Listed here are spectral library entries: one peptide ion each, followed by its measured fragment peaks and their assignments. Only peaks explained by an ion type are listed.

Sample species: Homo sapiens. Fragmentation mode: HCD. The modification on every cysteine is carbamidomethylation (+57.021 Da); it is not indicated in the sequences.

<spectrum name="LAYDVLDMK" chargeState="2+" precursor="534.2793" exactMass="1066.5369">
<mz>883.4272 157.1344 136.0764 720.3636 278.1548 954.4653 185.1295 605.3367 506.2681 393.1826 378.1682 279.0989 147.1137 328.1879 129.1031 350.1359 443.2153 215.1045 130.0872 251.1029 207.1141 187.1092 449.2057 865.4178 260.1441 463.2198 235.1087 185.1658 562.2914 491.2564 213.1608 375.1697 303.1728 488.2532 247.0755 219.0814 348.1925 360.1602</mz>
<rel_int>100 75 61 50 49 49 46 42 30 30 19 19 16 14 14 12 10 9 9 8 8 6 5 5 4 4 4 3 3 3 2 2 2 2 2 2 2 1</rel_int>
<assignment>"y7" "a2" "imm Y" "y6" "y2" "y8" "b2" "y5" "y4" "y3" "internal-YDV" "internal-YD" "y1" "internal-DVL" "y1-H2O" "internal-AYD" "internal-DVLD" "internal-DV" "y1-NH3" "internal-YD-CO" "internal-AY-CO" "internal-DV-CO" "internal-AYDV" "y7-H2O" "y2-H2O" "b4" "internal-AY" "internal-VL-CO" "b5" "internal-YDVL" "internal-VL" "y3-H2O" "y5 2+" "y4-H2O" "internal-DM" "internal-DM-CO" "b3" "internal-LDM"</assignment>
</spectrum>
Reliability: 0.99

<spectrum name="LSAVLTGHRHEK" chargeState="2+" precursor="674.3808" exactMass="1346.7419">
<mz>864.4489 254.1512 977.5322 763.4001 183.1138 258.1465 343.2354 371.2315 665.3787 272.1616 489.2700 706.3807 569.3169 601.3336 413.2181 846.4393 959.5175 480.2642 617.8440 201.1252 935.5514 1076.6085 565.3200 538.8040 267.1104 452.2393 847.4290 1147.6479 353.2199 574.3242 129.1029 432.7287 173.1293 746.3784 1072.5950 276.1569 608.8391 110.0720 395.2060 609.3312 147.1136 488.2504</mz>
<rel_int>100 93 83 64 43 39 38 31 29 27 23 19 17 17 16 15 13 13 12 12 12 12 12 11 11 11 11 10 10 10 9 8 8 7 7 7 4 4 4 4 3 3</rel_int>
<assignment>"y7" "b3-H2O" "y8" "y6" "b2-H2O" "y2-H2O" "a4" "b4" "parent-H2O 2+" "b3" "y8 2+" "y5" "y4" "b11 2+" "y3" "y7-H2O" "y8-H2O" "y8-H2O 2+" "y11 2+" "b2" "b9" "y9" "y10-H2O 2+" "y9 2+" "internal-HE" "internal-TGHR" "y7-NH3" "y10" "b4-H2O" "y10 2+" "y1-H2O" "y7 2+" "a2" "y6-NH3" "b10" "y2" "y11-H2O 2+" "imm H" "y3-H2O" "y11-NH3 2+" "y1" "internal-GHRH"</assignment>
</spectrum>
Reliability: 0.99